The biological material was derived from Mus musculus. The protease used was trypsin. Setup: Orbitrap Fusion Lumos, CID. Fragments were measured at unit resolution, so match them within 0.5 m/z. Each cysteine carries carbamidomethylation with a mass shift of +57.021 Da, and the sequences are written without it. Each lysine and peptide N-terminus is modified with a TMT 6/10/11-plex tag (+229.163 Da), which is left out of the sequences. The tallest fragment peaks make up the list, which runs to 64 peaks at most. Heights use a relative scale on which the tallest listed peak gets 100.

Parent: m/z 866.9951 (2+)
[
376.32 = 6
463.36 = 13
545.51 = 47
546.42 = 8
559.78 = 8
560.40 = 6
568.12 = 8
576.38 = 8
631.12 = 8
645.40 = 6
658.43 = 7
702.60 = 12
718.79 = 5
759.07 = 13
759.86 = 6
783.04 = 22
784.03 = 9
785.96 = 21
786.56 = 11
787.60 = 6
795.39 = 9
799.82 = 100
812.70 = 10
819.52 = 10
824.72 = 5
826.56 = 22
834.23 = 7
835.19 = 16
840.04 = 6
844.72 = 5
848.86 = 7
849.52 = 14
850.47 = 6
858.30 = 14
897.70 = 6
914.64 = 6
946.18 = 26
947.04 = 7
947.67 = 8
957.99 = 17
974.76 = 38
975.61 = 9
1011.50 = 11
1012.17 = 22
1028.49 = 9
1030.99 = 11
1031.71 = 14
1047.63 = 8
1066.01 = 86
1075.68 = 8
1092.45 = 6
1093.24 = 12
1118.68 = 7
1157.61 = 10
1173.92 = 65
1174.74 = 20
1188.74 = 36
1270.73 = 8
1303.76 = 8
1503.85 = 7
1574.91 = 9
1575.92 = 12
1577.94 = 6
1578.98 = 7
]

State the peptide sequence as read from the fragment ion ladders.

The precursor, m/z 866.9951 with charge state 2+, has neutral mass 1731.976 Da.

For the y series, read from the C-terminus and start from water plus a proton (19.018):
y1 376.32: +357.30 = K(+229.16)
y2 463.36: +87.04 = S
y3 576.38: +113.02 = L/I
y5 819.52: +243.14 = possibly D + Q, or E + N, or G + W, or R + S
y6 947.67: +128.15 = Q
y7 1075.68: +128.01 = Q
y8 1188.74: +113.06 = L/I
y9 1303.76: +115.02 = D
Whole peptide (MH+) minus the last y ion: 429.22 = possibly A + E, or L/I + S, or T + V, after taking off the terminal +229.16

From a start of one proton (1.007), the b ions read from the N-terminal end:
b? 545.51: +544.50 = possibly E + W, after taking off the terminal +229.16
b? 658.43: +112.92 = L/I
b? 786.56: +128.13 = Q
b? 914.64: +128.08 = Q
b? 1028.49: +113.85 = N
b? 1157.61: +129.12 = E
b? 1270.73: +113.12 = L/I
Delta (MH+ - H2O - last b): 444.24 = possibly K(+229.16) + S

Result: <429.22>DLQQNELSK, incomplete where a mass is shown. I and L are not distinguished.

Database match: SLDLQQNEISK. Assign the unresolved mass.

Gap 429.22 -> (tmt)-SL (429.279)
Whole peptide: calculated 1731.977 Da, measured 1731.976.

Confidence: high
Ion assignments:
| m/z | ion |
|---|---|
| 545.51 | b3 |
| 1188.74 | y8 |
| 858.30 | prec-H2O^2 |
| 463.36 | y2 |
| 786.56 | b5 |
| 1011.50 | b7-NH3 |
| 1157.61 | b8 |
| 819.52 | y5 |
| 1028.49 | b7 |
| 1303.76 | y9 |
| 546.42 | b3 isotope |
| 1075.68 | y7 |
| 1270.73 | b9 |
| 576.38 | y3 |
| 947.67 | y6 |
| 658.43 | b4 |
| 787.60 | b5 isotope |
| 376.32 | y1 |
| 914.64 | b6 |
| 897.70 | b6-NH3 |